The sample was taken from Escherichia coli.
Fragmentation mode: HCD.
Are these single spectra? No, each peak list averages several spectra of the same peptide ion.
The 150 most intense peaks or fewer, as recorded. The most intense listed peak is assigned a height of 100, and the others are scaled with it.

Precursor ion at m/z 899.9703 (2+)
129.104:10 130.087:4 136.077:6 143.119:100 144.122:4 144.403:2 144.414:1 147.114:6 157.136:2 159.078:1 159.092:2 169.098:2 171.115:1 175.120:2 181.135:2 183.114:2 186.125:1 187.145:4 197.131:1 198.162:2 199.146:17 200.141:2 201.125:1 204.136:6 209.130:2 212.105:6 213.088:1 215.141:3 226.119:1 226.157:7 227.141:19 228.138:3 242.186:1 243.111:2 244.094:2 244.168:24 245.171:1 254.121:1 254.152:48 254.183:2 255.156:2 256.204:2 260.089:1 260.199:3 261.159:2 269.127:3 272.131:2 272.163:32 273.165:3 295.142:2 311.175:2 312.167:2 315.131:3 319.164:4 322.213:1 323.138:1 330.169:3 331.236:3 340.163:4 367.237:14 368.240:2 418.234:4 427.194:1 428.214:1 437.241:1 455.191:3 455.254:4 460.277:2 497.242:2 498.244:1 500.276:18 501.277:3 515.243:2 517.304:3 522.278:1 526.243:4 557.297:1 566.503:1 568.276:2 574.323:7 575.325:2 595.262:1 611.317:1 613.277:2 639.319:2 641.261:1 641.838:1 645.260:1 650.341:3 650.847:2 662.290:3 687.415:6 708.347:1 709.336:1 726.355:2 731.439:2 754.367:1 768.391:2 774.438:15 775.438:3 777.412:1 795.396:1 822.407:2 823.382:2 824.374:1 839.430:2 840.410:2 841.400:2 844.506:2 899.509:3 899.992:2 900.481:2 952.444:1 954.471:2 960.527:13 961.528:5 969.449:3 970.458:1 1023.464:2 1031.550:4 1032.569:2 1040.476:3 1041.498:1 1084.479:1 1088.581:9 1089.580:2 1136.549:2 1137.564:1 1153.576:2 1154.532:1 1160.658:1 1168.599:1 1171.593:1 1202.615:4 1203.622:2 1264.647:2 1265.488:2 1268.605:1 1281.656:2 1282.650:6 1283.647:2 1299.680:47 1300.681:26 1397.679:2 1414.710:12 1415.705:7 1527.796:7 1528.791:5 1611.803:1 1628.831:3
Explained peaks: 147.11 y1 | 260.20 y2 | 331.24 y3 | 460.28 y4 | 574.32 y5 | 687.42 y6 | 774.44 y7 | 960.53 y8 | 1031.55 y9 | 1088.58 y10 | 1202.62 y11 | 1299.68 y12 | 650.34 y12++ | 1414.71 y13 | 1527.80 y14 | 1628.83 y15 | 171.12 b1 | 272.16 b2 | 500.28 b4 | 768.39 b7 | 839.43 b8 | 129.10 y1-H2O | 130.09 y1-NH3 | 242.19 y2-H2O | 557.30 y5-NH3 | 1281.66 y12-H2O | 1282.65 y12-NH3 | 641.84 y12-NH3++ | 1397.68 y13-NH3 | 1611.80 y15-NH3 | 254.15 b2-H2O | 367.24 b3-H2O | 822.41 b8-NH3 | 143.12 a1 | 244.17 a2 | 183.11 int. SL-H2O | 187.15 int. TL-CO | 197.13 int. TL-H2O | 200.14 int. LN-CO | 201.13 int. SL | 212.11 int. PN | 213.09 int. DP | 215.14 int. TL | 228.14 int. LN | 243.11 int. NGA | 244.09 int. NE | 269.13 int. PNG | 315.13 int. NEA | 330.17 int. TLD | 340.16 int. PNGA | 428.21 int. LNEA | 526.24 int. PNGAW | 613.28 int. PNGAWS | 159.09 immonium W | 144.12 a1 iso1 | 245.17 a2 iso1 | 255.16 b2-H2O iso1 | 273.17 b2 iso1 | 368.24 b3-H2O iso1 | 501.28 b4 iso1 | 575.33 y5 iso1 | 650.85 y12++ iso1 | 775.44 y7 iso1 | 961.53 y8 iso1 | 1032.57 y9 iso1 | 1089.58 y10 iso1 | 1203.62 y11 iso1 | 1283.65 y12-NH3 iso1 | 1300.68 y12 iso1 | 1415.71 y13 iso1 | 1528.79 y14 iso1
Best match: (cam)-ITLDPNGAWSLNEAIK, 0.99
Chemical formula: C80H127N21O26; Calculated monoisotopic mass: 1797.9261 Da; Cleavages seen: 15 of 15; From protein: Glucarate dehydratase (gudD, P0AES2); Protein positions: 232-247; Organism: Escherichia coli; Residues whose order the peaks leave open: none